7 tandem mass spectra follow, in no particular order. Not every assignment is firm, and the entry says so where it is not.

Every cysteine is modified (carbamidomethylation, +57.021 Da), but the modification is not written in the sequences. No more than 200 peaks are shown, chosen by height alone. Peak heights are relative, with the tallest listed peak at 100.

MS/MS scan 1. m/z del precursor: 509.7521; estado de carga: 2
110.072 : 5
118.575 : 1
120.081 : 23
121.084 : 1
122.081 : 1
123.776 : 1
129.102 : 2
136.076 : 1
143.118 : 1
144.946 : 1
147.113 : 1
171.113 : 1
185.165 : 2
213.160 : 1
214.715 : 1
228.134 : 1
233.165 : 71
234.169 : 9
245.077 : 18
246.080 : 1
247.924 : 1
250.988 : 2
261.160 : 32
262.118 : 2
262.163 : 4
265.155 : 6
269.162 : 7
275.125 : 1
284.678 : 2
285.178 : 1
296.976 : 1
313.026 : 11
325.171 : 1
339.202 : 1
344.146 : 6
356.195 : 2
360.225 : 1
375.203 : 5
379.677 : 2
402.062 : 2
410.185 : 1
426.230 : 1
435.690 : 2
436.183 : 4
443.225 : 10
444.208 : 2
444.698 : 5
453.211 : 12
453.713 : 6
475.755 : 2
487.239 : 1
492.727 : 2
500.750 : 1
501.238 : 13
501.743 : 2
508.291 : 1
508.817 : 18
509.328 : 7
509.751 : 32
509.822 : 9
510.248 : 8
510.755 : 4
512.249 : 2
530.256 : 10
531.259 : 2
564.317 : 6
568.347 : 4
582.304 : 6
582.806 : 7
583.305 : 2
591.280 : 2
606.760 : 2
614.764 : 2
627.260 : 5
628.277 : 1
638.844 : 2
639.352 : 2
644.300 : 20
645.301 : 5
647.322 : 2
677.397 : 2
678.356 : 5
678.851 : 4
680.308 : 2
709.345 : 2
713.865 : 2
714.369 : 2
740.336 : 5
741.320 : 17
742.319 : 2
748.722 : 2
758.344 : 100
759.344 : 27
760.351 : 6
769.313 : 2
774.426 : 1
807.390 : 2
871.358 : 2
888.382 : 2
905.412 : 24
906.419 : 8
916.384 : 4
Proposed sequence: LFNNSSSHL (99%)
Molecular formula: C44H67N13O15 | Residues whose order the peaks leave open: none
Annotation:
y2	269.162
y3	356.195
y4	443.225
y5	530.256
y6	644.300
y7	758.344
y7²⁺	379.677
y8	905.412
y8²⁺	453.211
b2	261.160
b3	375.203
b8²⁺	444.208
y5-H2O	512.249
y7-H2O	740.336
y7-NH3	741.320
y8-NH3	888.382
y8-NH3²⁺	444.698
b8-NH3²⁺	435.690
a2	233.165
p-H2O²⁺	500.750
p-NH3²⁺	501.238
p²⁺	509.751
int(FN)	262.118
immonium H	110.072
immonium F	120.081
immonium F iso1	121.084
a2 iso1	234.169
b2 iso1	262.163
y8²⁺ iso1	453.713
p-NH3²⁺ iso1	501.743
y5 iso1	531.259
y6 iso1	645.301
y7-NH3 iso1	742.319
y7 iso1	759.344
y7 iso2	760.351
y8 iso1	906.419

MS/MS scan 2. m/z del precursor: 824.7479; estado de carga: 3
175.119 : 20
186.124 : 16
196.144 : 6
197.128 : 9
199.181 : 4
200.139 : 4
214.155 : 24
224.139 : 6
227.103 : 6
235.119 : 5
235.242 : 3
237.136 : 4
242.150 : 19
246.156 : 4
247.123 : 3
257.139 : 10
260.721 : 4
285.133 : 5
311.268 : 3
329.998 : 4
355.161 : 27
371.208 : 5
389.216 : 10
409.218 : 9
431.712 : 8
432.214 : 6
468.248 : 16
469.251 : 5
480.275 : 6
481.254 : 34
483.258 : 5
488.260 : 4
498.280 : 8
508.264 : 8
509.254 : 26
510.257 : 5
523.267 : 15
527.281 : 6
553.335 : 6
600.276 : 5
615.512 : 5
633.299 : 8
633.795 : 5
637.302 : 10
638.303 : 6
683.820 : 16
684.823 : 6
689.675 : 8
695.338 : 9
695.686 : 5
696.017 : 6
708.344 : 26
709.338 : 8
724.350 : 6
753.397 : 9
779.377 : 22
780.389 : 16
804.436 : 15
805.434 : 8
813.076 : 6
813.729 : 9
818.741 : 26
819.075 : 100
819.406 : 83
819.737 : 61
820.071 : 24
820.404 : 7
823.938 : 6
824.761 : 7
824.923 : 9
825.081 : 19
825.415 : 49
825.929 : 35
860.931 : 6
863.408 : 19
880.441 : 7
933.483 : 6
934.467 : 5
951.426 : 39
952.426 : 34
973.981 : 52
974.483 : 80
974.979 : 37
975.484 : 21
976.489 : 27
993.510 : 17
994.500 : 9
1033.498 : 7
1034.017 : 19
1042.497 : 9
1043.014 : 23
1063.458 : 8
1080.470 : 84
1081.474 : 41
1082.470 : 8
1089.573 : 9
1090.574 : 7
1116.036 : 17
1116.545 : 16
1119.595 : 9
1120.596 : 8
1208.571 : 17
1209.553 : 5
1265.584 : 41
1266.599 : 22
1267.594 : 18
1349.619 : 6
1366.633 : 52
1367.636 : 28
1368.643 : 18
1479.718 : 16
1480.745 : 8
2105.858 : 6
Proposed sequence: QLFHPEQLITGKEDAANNYARG (99%)
Molecular formula: C108H166N32O35 | Residues whose order the peaks leave open: Q1-L2, P5-E6, Q7-L8, D14-G22
Annotation:
y9	951.426
y10	1080.470
y11	1208.571
y12	1265.584
y12²⁺	633.299
y13	1366.633
y13²⁺	683.820
y14	1479.718
y16²⁺	860.931
y18²⁺	973.981
y19³⁺	695.338
y20²⁺	1116.036
b2	242.150
b3	389.216
b8	993.510
y13-NH3	1349.619
y19-H2O²⁺	1033.498
b2-H2O	224.139
b3-H2O	371.208
b4-H2O	508.264
b4-NH3	509.254
b7-NH3	863.408
b7-H2O²⁺	431.712
b8-NH3	976.489
b8-H2O²⁺	488.260
b9-NH3	1089.573
a2	214.155
p-H2O³⁺	818.741
p-NH3³⁺	819.075
int(GK)	186.124
int(PE)	227.103
int(HP)	235.119
int(FH-CO)	257.139
int(FH)	285.133
int(PEQ)	355.161
int(PEQL)	468.248
b7-H2O²⁺ iso1	432.214
int(PEQL) iso1	469.251
b4-NH3 iso1	510.257
p-NH3³⁺ iso1	819.406
p-NH3³⁺ iso2	819.737
p-NH3³⁺ iso3	820.071
y9 iso1	952.426
y18²⁺ iso1	974.483
y18²⁺ iso2	974.979
y18²⁺ iso3	975.484
y10 iso1	1081.474
y10 iso2	1082.470
b9-NH3 iso1	1090.574
y20²⁺ iso1	1116.545
y13 iso1	1367.636
y13 iso2	1368.643

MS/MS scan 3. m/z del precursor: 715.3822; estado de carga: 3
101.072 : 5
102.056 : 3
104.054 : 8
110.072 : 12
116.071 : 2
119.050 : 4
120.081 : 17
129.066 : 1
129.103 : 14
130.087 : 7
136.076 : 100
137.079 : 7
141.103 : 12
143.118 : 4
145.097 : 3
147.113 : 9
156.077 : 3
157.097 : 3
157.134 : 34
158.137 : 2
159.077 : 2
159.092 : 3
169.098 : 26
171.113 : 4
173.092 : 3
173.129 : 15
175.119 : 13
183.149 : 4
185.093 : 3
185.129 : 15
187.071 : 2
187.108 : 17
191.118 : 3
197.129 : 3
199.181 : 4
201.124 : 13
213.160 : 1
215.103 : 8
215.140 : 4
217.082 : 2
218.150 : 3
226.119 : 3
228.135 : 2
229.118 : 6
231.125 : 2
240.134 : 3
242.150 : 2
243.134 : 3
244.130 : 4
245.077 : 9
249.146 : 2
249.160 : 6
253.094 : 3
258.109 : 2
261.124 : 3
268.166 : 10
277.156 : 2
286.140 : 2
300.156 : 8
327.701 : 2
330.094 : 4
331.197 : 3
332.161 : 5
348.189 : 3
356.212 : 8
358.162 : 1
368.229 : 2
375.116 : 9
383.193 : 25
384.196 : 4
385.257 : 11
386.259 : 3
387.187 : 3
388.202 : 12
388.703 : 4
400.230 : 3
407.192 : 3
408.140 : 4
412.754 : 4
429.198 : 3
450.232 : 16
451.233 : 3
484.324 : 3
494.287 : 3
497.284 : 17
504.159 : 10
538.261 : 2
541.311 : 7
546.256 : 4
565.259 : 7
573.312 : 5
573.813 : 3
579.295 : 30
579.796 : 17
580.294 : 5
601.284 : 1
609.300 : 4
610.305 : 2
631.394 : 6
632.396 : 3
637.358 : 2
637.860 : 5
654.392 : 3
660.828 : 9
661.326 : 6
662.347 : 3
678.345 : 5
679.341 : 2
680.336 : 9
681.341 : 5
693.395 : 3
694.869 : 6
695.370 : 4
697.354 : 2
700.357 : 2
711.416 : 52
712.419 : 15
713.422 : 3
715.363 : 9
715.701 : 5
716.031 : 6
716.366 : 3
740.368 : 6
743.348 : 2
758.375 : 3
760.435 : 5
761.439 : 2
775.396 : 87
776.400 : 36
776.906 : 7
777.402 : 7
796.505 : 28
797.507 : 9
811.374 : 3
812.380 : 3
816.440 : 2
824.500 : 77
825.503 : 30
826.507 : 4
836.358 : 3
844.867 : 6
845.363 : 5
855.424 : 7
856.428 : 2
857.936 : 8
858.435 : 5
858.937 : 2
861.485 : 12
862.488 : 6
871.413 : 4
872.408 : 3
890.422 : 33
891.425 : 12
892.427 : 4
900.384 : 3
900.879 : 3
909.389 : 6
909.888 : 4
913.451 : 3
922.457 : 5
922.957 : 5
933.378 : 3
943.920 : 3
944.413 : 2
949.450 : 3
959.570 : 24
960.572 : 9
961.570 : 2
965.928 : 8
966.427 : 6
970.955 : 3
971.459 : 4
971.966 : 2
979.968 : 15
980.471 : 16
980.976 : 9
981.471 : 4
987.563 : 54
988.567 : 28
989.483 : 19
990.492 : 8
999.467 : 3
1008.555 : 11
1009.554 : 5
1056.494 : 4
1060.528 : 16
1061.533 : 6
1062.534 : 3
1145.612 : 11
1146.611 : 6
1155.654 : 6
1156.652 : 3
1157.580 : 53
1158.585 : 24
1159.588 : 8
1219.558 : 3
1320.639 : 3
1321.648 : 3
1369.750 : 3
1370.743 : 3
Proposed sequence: RAIAELGIYPAVDPLDSTSR (99%)
Molecular formula: C94H154N26O31 | Protein: ATP synthase F(1) complex subunit beta, mitochondrial (ATP5F1B, P06576) | Residues whose order the peaks leave open: R1-E5, S17-S19
Annotation:
y1	175.119
y4	450.232
y5	565.259
y6	678.345
y7	775.396
y7²⁺	388.202
y8	890.422
y9	989.483
y10	1060.528
y11	1157.580
y11²⁺	579.295
y12	1320.639
y12²⁺	660.828
b5	541.311
b6	654.392
b6²⁺	327.701
b7	711.416
b7²⁺	356.212
b8	824.500
b8²⁺	412.754
b9	987.563
b9²⁺	494.287
b11	1155.654
b13	1369.750
y7-NH3	758.375
y16-H2O²⁺	857.936
a8	796.505
a9	959.570
int(PA-CO)	141.103
int(LG-CO)	143.118
int(PA)	169.098
int(LG)	171.113
int(VD-CO)	187.108
int(LD-CO)	201.124
int(VD)	215.103
int(EL-CO)	215.140
int(LD)	229.118
int(EL)	243.134
int(IY-CO)	249.160
int(YP)	261.124
int(PAV)	268.166
int(IY)	277.156
int(AVD)	286.140
int(YPA)	332.161
int(PAVD)	383.193
int(PLDSTS)	601.284
immonium E	102.056
immonium Y	136.076
immonium Y iso1	137.079
int(PAVD) iso1	384.196
y7²⁺ iso1	388.703
y4 iso1	451.233
y11²⁺ iso1	579.796
y11²⁺ iso2	580.294
y12²⁺ iso1	661.326
b7 iso1	712.419
b7 iso2	713.422
y7 iso1	776.400
y7 iso2	777.402
a8 iso1	797.507
b8 iso1	825.503
b8 iso2	826.507
y16-H2O²⁺ iso1	858.435
y16-H2O²⁺ iso2	858.937
y8 iso1	891.425
y8 iso2	892.427
a9 iso1	960.572
a9 iso2	961.570
b9 iso1	988.567
y9 iso1	990.492
y10 iso1	1061.533
y10 iso2	1062.534
b11 iso1	1156.652
y11 iso1	1158.585
y11 iso2	1159.588
y12 iso1	1321.648
b13 iso1	1370.743
Another precursor seems to contribute: ALDEYYDKHFTEFVPLR [z=3] - b2 185.129, b3 300.156, y3 385.257, b4 429.198, y4 484.324, y5 631.394, y6 760.435, y7 861.485, y8 1008.555, y9 1145.612

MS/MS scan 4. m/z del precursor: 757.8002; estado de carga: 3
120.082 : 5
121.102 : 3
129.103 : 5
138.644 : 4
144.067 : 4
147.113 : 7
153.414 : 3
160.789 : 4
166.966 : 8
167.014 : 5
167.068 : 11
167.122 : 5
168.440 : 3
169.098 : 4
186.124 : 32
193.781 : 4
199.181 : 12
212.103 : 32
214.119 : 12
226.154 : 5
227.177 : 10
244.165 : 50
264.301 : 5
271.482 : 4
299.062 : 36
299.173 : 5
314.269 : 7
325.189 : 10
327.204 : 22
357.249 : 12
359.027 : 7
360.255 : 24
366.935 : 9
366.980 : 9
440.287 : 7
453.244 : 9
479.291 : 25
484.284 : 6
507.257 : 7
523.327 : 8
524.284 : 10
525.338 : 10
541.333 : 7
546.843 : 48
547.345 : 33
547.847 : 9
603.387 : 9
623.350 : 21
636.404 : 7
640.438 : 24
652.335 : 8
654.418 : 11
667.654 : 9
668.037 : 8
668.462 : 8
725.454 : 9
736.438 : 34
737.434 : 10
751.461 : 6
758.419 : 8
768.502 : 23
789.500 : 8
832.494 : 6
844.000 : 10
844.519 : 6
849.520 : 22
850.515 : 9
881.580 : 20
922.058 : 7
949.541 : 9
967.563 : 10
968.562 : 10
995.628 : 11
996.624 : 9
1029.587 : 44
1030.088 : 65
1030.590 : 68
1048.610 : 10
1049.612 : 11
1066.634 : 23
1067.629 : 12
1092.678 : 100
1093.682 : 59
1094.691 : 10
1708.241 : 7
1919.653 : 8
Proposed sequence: LLGGVTIAQGGVLPNIQAVLLPK (85%)
Molecular formula: C105H183N27O28 | Residues whose order the peaks leave open: G3-V5, Q9-G11, A18-L20
Annotation:
y1	147.113
y2	244.165
y3	357.249
y6	640.438
y7	768.502
y8	881.580
y9	995.628
y10	1092.678
y10²⁺	546.843
y11²⁺	603.387
b2	227.177
b5	440.287
b6	541.333
b7	654.418
b8	725.454
b11	967.563
b12	1066.634
y1-H2O	129.103
y2-H2O	226.154
y7-NH3	751.461
b6-H2O	523.327
b7-H2O	636.404
b11-H2O	949.541
b12-H2O	1048.610
b12-NH3	1049.612
a2	199.181
int(PN)	212.103
int(GGV)	214.119
int(QAV)	299.173
int(LPN)	325.189
int(LGGV)	327.204
int(PNIQ)	453.244
int(PNIQA)	524.284
int(PNIQAV)	623.350
y10²⁺ iso1	547.345
y10²⁺ iso2	547.847
b11 iso1	968.562
y9 iso1	996.624
b12 iso1	1067.629
y10 iso1	1093.682
y10 iso2	1094.691

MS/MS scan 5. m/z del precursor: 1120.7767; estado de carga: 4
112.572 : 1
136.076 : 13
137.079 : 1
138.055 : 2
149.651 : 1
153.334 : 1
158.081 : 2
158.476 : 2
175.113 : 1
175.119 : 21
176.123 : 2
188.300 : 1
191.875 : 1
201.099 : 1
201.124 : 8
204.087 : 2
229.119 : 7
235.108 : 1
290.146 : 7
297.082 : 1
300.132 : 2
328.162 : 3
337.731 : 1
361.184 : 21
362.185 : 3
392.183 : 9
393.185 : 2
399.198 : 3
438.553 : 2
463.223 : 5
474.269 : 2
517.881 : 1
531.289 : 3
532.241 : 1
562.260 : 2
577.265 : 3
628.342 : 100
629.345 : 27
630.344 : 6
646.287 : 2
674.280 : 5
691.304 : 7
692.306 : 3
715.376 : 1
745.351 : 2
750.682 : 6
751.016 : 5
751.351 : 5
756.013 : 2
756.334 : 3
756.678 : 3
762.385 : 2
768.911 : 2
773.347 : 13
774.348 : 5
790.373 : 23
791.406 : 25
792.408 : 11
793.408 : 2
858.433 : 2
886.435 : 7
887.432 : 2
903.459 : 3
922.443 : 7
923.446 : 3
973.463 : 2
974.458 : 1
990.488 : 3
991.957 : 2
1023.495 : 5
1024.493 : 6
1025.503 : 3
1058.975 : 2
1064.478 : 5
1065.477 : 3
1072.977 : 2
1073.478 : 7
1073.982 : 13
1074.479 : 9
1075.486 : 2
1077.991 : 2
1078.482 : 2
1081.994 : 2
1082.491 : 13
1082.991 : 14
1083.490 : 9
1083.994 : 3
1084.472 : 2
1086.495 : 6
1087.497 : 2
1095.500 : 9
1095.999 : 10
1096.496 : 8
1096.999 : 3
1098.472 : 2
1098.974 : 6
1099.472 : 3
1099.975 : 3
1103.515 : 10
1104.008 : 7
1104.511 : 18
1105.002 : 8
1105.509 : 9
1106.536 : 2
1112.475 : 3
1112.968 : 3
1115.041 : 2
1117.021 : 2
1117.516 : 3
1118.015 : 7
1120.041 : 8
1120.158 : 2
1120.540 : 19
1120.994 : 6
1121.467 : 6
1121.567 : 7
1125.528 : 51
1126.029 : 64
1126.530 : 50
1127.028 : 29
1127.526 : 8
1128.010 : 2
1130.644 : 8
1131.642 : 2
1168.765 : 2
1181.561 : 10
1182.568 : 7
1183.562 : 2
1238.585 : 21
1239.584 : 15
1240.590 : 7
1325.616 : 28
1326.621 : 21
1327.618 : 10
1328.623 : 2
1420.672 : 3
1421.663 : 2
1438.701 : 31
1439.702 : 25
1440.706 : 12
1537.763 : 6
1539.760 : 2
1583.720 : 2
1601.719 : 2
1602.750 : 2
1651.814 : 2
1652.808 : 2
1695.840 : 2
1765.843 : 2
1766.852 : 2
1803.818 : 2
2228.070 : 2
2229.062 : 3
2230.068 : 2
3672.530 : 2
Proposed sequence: IHETTYNSIM[Oxidation]KCDIDIRKDLYANNVMSGGTTMYPGIADR (60%) or IHETTYNSIMKCDIDIRKDLYANNVM[Oxidation]SGGTTMYPGIADR (30%)
Protein: Actin, alpha skeletal muscle (ACTA1, P68133)
Annotation, assuming the first:
y1	175.119
y2	290.146
y3	361.184
y4	474.269
y5	531.289
y6	628.342
y7	791.406
y8	922.443
y9	1023.495
y11	1181.561
y12	1238.585
y13	1325.616
b6	745.351
y10-H2O	1106.536
int(SI)	201.124
int(DI)	229.119
int(YA)	235.108
int(ANN)	300.132
int(NNV)	328.162
int(DLY)	392.183
int(ANNV)	399.198
int(DLYA)	463.223
immonium Y	136.076
immonium Y iso1	137.079
y1 iso1	176.123
y3 iso1	362.185
int(DLY) iso1	393.185
y6 iso1	629.345
y6 iso2	630.344
y7 iso1	792.408
y7 iso2	793.408
y8 iso1	923.446
y9 iso1	1024.493
y9 iso2	1025.503
y11 iso1	1182.568
y11 iso2	1183.562
y12 iso1	1239.584
y12 iso2	1240.590
y13 iso1	1326.621
y13 iso2	1327.618
y13 iso3	1328.623

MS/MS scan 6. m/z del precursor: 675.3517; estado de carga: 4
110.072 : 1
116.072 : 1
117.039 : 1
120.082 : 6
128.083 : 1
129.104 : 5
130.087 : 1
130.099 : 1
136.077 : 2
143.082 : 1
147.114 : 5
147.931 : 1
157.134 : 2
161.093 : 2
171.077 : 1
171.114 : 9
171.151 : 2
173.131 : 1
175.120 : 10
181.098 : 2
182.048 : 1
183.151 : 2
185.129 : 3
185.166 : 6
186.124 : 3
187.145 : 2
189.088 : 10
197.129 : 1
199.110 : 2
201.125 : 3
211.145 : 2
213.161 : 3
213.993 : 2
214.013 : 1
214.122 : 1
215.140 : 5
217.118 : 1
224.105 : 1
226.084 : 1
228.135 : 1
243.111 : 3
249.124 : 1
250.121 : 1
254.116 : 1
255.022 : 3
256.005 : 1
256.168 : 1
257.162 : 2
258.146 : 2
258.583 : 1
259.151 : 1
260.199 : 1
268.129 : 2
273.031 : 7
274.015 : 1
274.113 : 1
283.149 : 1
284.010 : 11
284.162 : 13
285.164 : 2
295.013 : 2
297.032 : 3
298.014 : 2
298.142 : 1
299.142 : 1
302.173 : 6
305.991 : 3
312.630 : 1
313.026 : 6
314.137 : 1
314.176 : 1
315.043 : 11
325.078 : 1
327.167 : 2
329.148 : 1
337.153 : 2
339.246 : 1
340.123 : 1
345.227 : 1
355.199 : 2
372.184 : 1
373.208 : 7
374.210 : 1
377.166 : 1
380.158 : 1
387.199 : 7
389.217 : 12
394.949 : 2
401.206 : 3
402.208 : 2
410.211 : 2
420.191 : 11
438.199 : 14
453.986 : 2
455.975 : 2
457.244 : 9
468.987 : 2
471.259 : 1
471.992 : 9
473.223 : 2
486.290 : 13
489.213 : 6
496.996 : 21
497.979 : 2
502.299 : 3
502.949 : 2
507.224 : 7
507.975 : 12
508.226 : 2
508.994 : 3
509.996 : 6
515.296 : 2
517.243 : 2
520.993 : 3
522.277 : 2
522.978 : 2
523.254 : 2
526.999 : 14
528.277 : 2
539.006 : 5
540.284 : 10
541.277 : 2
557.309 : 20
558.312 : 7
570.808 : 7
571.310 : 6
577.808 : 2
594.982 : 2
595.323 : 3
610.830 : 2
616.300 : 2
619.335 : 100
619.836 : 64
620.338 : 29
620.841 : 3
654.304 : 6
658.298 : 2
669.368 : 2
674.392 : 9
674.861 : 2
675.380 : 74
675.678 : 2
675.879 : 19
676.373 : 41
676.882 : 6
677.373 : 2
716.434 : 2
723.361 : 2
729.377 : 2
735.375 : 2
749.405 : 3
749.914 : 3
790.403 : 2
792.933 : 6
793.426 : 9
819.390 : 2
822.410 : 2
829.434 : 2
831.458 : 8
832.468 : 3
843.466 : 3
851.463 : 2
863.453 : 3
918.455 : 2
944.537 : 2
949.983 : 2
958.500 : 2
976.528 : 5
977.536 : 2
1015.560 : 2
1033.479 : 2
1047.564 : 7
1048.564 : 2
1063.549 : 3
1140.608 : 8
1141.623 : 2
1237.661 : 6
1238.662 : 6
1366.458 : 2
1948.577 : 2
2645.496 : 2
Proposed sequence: [Acetyl]-KTEMKQGAPTSFLPPEASQLKPDR (90%)
Molecular formula: C118H192N32O38S | Protein: Heterogeneous nuclear ribonucleoprotein U-like protein 1 (HNRNPUL1, Q9BUJ2) | Residues whose order the peaks leave open: T2-E3, M4-A8, P9-T10, F12-L13, E16-A17, S18-L20, P22-D23
Annotation:
y1	175.120
y3	387.199
y4	515.296
y7	843.466
y9²⁺	522.277
y10	1140.608
y10²⁺	570.808
y11	1237.661
y11²⁺	619.335
y13²⁺	749.405
y14²⁺	792.933
y16³⁺	594.982
b1	171.114
b3	401.206
a3	373.208
int(PEA)	298.142
int(GAPT)	327.167
immonium F	120.082
a3 iso1	374.210
y10²⁺ iso1	571.310
y11²⁺ iso1	619.836
y11²⁺ iso2	620.338
y11²⁺ iso3	620.841
y11 iso1	1238.662

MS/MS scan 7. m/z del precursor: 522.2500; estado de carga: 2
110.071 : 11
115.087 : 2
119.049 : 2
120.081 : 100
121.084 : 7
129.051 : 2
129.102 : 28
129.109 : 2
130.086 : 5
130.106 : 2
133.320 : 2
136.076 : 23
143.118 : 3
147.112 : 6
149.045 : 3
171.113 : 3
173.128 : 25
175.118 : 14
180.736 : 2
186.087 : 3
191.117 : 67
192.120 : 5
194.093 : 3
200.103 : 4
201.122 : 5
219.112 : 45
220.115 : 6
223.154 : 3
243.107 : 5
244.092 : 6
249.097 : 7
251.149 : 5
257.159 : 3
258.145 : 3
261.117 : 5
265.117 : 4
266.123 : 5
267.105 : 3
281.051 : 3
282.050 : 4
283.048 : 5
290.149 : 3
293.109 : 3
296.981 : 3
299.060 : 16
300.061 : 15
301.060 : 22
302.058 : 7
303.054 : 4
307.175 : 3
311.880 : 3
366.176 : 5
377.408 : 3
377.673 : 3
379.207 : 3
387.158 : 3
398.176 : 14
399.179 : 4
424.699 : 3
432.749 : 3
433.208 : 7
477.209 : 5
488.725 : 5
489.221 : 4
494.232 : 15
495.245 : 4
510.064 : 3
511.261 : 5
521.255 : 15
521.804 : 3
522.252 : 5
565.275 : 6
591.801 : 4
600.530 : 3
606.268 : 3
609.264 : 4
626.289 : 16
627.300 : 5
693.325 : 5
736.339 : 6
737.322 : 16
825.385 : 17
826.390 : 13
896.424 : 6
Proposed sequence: FAAQN[Deamidated]LHQN (90%)
Molecular formula: C45H66N14O15 | Protein: Integrin-linked kinase-associated serine/threonine phosphatase 2C (ILKAP, Q9H0C8) | Residues whose order the peaks leave open: Q8-N9
Annotation:
y2	261.117
y3	398.176
y4	511.261
y5	626.289
y6²⁺	377.673
y7	825.385
y8	896.424
b2	219.112
b3	290.149
y2-H2O	243.107
y2-NH3	244.092
y4-NH3	494.232
y5-NH3	609.264
y6-NH3	737.322
a2	191.117
int(AQ)	200.103
int(LH-CO)	223.154
int(LH)	251.149
int(HQ)	266.123
int(N[Deamidated]LH)	366.176
int(LHQ)	379.207
immonium H	110.071
immonium F	120.081
immonium F iso1	121.084
a2 iso1	192.120
b2 iso1	220.115
y3 iso1	399.179
y7 iso1	826.390

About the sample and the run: Species of origin: Homo sapiens. Fragmentation used: HCD.